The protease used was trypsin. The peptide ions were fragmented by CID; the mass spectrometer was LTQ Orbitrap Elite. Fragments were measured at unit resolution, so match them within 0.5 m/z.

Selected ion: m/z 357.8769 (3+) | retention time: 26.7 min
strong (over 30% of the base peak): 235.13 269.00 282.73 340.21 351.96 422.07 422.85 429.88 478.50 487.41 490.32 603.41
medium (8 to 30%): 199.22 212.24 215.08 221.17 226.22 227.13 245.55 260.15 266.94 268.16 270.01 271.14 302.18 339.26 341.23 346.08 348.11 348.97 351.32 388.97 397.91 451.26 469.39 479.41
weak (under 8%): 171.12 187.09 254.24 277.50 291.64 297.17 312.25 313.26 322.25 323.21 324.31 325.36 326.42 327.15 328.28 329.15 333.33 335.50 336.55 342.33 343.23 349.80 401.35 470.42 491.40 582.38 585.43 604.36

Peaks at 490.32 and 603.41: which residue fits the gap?
Here the gap is 113.09, a match for leucine or isoleucine (L/I) with its residue mass of 113.08.

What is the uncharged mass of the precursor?
Multiplying (m/z − 1.00728) by 3 gives a neutral mass of 1070.609 Da.

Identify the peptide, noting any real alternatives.
RNPTITEIK
Certainty: secure, 98%
Other contenders: nothing close

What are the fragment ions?
ion	m/z
b4-18^2	226.22
b4^2	235.13
y2	260.15
b2	271.14
b5-18^2	282.73
y5^2	302.18
a3	340.21
precursor-18^3	351.96
b7-18^2	397.91
y7^2	401.35
b4-18	451.26
b4	469.39
b4 isotope	470.42
y4	490.32
y4 isotope	491.40
b5	582.38
y5	603.41
y5 isotope	604.36

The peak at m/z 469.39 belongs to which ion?
m/z 469.39 is identified as b4, representing the first 4 residues (RNPT), charge 1+.